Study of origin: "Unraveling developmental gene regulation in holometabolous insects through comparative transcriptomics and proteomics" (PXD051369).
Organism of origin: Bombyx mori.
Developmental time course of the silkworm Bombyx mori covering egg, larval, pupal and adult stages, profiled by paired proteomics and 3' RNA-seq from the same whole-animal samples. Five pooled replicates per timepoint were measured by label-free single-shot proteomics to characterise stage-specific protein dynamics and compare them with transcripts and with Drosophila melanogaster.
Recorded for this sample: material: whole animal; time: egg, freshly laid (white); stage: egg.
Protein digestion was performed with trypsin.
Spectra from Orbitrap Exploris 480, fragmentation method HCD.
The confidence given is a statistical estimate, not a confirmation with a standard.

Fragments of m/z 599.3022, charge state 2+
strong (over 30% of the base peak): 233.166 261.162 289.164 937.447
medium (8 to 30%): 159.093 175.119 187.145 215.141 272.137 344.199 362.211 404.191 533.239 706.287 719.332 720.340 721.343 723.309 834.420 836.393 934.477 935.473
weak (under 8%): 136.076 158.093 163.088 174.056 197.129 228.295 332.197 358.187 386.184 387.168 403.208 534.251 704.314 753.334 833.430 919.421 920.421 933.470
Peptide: FITLW[Trp->Kynurenin]EDNR 90%
Modified residues: oxidation to kynurenine on W5 | Elemental formula: C54H80N14O17 | Monoisotopic mass: 1196.5826 Da | Mass error: +6.1 ppm | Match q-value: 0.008 | Source protein: Uncharacterized protein (A0A8R1WFA7) | Protein positions: 151-159 | Observed mass: 1196.590 Da | Residues whose order the peaks leave open: F1-I2
Fragment matches: y1 +R at 175.119, y2 +N at 289.164, y3 +D at 404.191, y4 +E at 533.239, y5 +W[Trp->Kynurenin] at 723.309, y6 +L at 836.393, y7 +T at 937.447, b2 +FI at 261.162, b3 +T at 362.211, y1-NH3 at 158.093, y2-NH3 at 272.137, y3-H2O at 386.184, y3-NH3 at 387.168, y5-NH3 at 706.287, y7-NH3 at 920.421, b3-H2O at 344.199, a2 at 233.166, int IT-CO at 187.145, int IT-H2O at 197.129, int IT at 215.141, immonium W at 159.093